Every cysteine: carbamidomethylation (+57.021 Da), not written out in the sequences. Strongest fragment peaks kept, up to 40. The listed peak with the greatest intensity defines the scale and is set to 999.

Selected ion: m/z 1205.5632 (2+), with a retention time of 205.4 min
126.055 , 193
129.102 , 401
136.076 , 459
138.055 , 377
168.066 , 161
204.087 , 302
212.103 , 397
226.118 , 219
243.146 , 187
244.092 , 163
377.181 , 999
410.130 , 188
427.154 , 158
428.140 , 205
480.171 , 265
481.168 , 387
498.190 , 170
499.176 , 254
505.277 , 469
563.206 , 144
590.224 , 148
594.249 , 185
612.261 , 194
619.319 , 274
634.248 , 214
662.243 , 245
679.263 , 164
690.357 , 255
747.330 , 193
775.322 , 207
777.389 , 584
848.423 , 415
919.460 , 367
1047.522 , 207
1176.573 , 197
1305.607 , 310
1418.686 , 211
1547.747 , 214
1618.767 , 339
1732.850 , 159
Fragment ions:
377.181 y3
777.389 y7
505.277 y4
136.076 imm(Y)
848.423 y8
212.103 internal-PN
919.460 y9
1618.767 y15
1305.607 y12
619.319 y5
480.171 b4
690.357 y6
662.243 b7-17
1418.686 y13
1047.522 y10
775.322 b8-17
1176.573 y11
243.146 internal-NK
679.263 b7
244.092 internal-DGA
590.224 b6-18
Interpretation: YSNDGAALAELEEQAASANKPNF (0.99)
Modifications: none
Precursor error: +1.4 ppm
Intensity explained: 61%
From protein: A-kinase anchor protein 4 (AKAP4, Q5JQC9)
Protein positions: 714-736
Taxon: Homo sapiens
Neutral mass: 2409.112 Da
Residues whose order the peaks leave open: Y1-D4, G5-A7, A9-E10, P21-F23

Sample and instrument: The analysed material came from Homo sapiens. The sample: material: ejaculated spermatozoa. Fragmentation type: HCD.